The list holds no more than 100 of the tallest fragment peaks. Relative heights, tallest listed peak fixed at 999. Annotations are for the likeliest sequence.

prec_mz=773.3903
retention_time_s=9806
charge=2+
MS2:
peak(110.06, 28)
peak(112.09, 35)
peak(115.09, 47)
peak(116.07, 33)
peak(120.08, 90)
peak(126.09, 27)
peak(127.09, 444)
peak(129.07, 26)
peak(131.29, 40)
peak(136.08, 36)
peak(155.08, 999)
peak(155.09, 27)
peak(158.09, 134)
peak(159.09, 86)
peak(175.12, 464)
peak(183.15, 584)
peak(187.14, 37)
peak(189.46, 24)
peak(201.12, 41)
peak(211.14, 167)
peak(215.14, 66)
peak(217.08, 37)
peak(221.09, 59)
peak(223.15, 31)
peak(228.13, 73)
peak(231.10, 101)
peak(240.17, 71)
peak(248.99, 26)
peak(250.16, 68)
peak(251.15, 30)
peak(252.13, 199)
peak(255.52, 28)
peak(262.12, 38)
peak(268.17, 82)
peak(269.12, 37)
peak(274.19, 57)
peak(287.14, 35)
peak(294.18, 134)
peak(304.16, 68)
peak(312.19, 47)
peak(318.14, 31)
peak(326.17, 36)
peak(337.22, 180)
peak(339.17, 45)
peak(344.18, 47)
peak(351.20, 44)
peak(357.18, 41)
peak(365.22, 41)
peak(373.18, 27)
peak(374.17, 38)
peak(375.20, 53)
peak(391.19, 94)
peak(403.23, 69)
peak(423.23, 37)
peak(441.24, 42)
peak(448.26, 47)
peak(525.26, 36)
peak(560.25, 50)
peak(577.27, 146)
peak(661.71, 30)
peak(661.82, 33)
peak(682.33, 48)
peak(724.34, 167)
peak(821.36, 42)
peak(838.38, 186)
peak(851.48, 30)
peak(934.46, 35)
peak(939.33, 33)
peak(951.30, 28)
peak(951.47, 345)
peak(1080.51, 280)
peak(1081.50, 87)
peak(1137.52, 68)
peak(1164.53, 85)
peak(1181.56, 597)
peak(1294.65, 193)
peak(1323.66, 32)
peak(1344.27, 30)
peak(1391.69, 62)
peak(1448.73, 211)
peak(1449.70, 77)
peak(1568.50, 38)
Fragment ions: y1 (175.12), y2 (304.16), y3 (391.19), y4 (577.27), y5 (724.34), y6 (838.38), y7 (951.47), y8 (1080.51), y9 (1181.56), y10 (1294.65), y11 (1391.69), y12 (1448.73), b2 (155.08), b3 (252.13), b4 (365.22), y1-17 (158.09), y2-17 (287.14), y3-18 (373.18), y3-17 (374.17), y4-17 (560.25), y6-17 (821.36), y9-17 (1164.53), b5-18 (448.26), a2 (127.09), a4 (337.22), PL-28 internal (183.15), LT-28 internal (187.14), PL internal (211.14), LT internal (215.14), SE internal (217.08), LN internal (228.13), TE internal (231.10), NF internal (262.12), GPL internal (268.17), PLT-18 internal (294.18), PLT internal (312.19), LTE-18 internal (326.17), ELN-18 internal (339.17), LTE internal (344.18), ELN internal (357.18), LNF internal (375.20), immonium R-17 (112.09), immonium F (120.08), immonium W (159.09)
Shortlist:
- PGPLTELNFWSER (confidence 99%)
PTMs: none
Molecular formula: C71H104N18O21
Monoisotopic mass: 1544.7623 Da
Mass error: +2.4 ppm
Matched intensity: 82%
Measured neutral mass: 1544.766 Da
Peptide ends: one end was not made by the enzyme

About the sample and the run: Organism(s): Chlamydomonas reinhardtii. Sample details: strain: M32; genotype: wild type; material: isolated cilia. For digestion, trypsin was used. The spectra come from Q Exactive HF, and fragmentation was by HCD.